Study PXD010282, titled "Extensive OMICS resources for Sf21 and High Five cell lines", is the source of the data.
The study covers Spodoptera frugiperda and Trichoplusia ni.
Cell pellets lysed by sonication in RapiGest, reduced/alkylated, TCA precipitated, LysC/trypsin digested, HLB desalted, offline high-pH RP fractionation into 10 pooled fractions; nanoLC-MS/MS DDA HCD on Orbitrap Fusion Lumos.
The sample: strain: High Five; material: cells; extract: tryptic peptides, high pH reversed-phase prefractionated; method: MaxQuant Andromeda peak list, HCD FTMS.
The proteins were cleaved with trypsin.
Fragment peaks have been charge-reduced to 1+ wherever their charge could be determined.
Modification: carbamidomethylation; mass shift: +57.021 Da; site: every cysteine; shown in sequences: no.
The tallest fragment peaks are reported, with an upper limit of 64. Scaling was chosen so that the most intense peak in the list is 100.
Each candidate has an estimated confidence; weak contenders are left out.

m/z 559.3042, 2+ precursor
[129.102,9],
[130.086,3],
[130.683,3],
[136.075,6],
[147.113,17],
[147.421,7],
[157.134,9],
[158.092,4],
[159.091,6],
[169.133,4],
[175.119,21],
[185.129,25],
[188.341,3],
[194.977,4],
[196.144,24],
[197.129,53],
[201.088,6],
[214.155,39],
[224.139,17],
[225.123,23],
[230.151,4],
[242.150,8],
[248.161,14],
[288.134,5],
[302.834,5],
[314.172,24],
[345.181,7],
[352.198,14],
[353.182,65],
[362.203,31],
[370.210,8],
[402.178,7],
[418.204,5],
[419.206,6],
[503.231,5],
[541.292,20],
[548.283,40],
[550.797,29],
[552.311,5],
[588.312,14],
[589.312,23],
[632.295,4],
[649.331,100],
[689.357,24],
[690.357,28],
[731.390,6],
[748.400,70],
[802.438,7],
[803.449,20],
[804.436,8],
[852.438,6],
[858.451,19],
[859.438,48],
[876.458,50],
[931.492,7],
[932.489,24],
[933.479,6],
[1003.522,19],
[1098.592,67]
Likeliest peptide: QIQVTWNTK, 50%; else QLQVTWNTK, 50%
What each peak is (top candidate): 147.113: y_1, 248.161: y_2, 362.203: y_3, 548.283: y_4, 649.331: y_5, 748.400: y_6, 876.458: y_7, 242.150: b_2, 370.210: b_3, 129.102: y_1-H2O, 130.086: y_1-NH3, 230.151: y_2-H2O, 345.181: y_3-NH3, 858.451: y_7-H2O, 859.438: y_7-NH3, 224.139: b_2-H2O, 225.123: b_2-NH3, 352.198: b_3-H2O, 353.182: b_3-NH3, 552.311: b_5-H2O, 852.438: b_7-H2O, 214.155: a_2, 288.134: int(TW), 402.178: int(TWN), 159.091: immonium W